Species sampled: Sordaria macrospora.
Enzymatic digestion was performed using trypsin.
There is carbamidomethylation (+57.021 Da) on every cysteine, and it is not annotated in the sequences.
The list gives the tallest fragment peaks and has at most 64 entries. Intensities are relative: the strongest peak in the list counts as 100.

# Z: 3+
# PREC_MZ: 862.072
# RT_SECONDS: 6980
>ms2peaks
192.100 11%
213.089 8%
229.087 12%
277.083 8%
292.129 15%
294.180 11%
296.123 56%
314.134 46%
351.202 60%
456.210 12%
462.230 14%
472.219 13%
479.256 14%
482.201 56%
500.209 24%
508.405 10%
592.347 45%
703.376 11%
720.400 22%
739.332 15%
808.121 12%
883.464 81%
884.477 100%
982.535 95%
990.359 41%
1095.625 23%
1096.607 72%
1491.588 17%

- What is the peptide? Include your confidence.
  1. DPTWPAATDEM(+15.99)EEIVYQLQGFK, probability 99%

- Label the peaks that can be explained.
  213.089 b2 | 277.083 internal EM(+15.99) | 292.129 internal YQ | 294.180 y2 | 296.123 b3-H2O | 314.134 b3 | 351.202 y3 | 456.210 internal PAATD | 462.230 y4-NH3 | 472.219 a4 | 479.256 y4 | 482.201 b4-H2O | 500.209 b4 | 592.347 y5 | 703.376 y6-NH3 | 720.400 y6 | 739.332 b7 | 883.464 y7 | 982.535 y8 | 1095.625 y9

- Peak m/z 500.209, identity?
  The signal at m/z 500.209 corresponds to b4, namely the first 4 residues (DPTW), charge 1+.

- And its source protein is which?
  Uncharacterized protein (SMACR_02523, A0A8S8ZLI7), residues 22 to 43.

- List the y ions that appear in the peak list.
  y2, y3, y4, y5, y6, y7, y8 and y9.